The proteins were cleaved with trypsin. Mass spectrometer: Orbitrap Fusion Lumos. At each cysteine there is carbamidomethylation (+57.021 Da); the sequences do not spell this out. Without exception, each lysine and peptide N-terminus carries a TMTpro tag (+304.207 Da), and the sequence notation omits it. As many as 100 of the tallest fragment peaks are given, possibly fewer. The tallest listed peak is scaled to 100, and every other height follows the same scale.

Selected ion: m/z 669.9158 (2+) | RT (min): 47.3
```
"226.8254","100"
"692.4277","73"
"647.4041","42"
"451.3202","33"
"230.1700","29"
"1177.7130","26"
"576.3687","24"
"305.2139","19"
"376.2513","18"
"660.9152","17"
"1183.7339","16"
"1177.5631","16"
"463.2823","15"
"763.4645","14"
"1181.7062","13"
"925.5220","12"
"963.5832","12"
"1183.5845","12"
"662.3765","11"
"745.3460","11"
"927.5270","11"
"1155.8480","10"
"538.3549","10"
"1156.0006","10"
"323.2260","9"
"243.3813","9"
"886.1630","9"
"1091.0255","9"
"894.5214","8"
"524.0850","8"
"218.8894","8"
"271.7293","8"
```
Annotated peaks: 305.21 cleaved tag | 376.25 b1 | 451.32 y1 | 463.28 b2 | 538.35 y2 | 576.37 b3 | 647.40 b4 | 660.92 parent-H2O²⁺ | 692.43 y4 | 763.46 y5 | 963.58 y7
Putative peptide: ASLAPGSK (high, 99%)
Elemental formula: C47[13C]14H105N11[15N]4O17
Backbone bonds with an ion: 6 of 7
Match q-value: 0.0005
Neutral mass: 1337.817 Da